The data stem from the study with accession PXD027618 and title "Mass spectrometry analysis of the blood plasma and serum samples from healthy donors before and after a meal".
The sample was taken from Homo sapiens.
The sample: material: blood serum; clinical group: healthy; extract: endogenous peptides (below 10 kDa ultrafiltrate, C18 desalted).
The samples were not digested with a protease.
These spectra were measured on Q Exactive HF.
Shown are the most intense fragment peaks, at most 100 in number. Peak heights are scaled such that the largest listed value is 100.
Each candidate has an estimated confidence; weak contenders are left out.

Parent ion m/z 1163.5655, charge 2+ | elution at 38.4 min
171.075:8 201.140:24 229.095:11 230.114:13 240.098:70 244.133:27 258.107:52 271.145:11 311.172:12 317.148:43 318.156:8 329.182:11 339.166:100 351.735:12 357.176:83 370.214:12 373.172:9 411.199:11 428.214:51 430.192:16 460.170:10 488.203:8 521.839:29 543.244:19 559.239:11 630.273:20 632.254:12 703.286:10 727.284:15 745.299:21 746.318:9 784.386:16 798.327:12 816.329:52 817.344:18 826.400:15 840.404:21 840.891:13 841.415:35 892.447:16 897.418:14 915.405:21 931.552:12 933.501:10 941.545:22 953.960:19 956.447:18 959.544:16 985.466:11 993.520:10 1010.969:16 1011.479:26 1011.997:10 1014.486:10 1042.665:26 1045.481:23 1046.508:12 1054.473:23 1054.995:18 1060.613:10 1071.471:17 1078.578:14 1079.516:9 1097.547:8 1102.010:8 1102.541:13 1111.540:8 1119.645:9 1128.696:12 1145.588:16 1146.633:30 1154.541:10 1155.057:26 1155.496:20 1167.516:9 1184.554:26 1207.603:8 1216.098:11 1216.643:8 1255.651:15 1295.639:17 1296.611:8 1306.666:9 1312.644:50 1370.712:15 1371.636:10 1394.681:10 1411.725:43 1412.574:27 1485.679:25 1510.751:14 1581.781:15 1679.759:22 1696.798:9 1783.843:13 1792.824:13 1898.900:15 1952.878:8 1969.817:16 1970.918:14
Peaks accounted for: 784.386 (y(7)+); 841.415 (y(8)+); 956.447 (y(9)+); 1071.471 (y(10)+); 1184.554 (y(11)+); 1312.644 (y(12)+); 1411.725 (y(13)+); 892.447 (y(17)++); 1898.900 (y(18)+); 985.466 (y(19)++); 171.075 (b(2)+); 258.107 (b(3)+); 357.176 (b(4)+); 428.214 (b(5)+); 543.244 (b(6)+); 630.273 (b(7)+); 745.299 (b(8)+); 816.329 (b(9)+); 915.405 (b(10)+); 1014.486 (b(11)+); 1255.651 (b(13)+); 1485.679 (b(15)+); 1679.759 (b(17)+); 840.404 (b(17)++); 953.960 (b(19)++); 1010.969 (b(20)++); 1167.516 (y(11)-NH3+); 1295.639 (y(12)-NH3+); 1394.681 (y(13)-NH3+); 240.098 (b(3)-H2O+); 339.166 (b(4)-H2O+); 727.284 (b(8)-H2O+); 798.327 (b(9)-H2O+); 1045.481 (b(21)-H2O++); 1102.541 (b(22)-NH3++); 230.114 (a(3)+); 329.182 (a(4)+); 1154.541 (prec-H2O++); 1155.057 (prec-NH3++); 229.095 (int NN); 373.172 (int SVAD); 1011.479 (b(20)++ 13C)
Candidate: [Acetyl]-AGSVADSDAVVKLDDGHLNNSLS, high, 99%
PTMs: acetylation on the N-terminus | Molecular formula: C96H156N28O39 | Calculated mass: 2325.1084 Da | Precursor error: +3.4 ppm | Organism: Homo sapiens | Precursor neutral mass: 2325.116 Da | Order taken from the database: A1-G2, L18-N19, S21-S23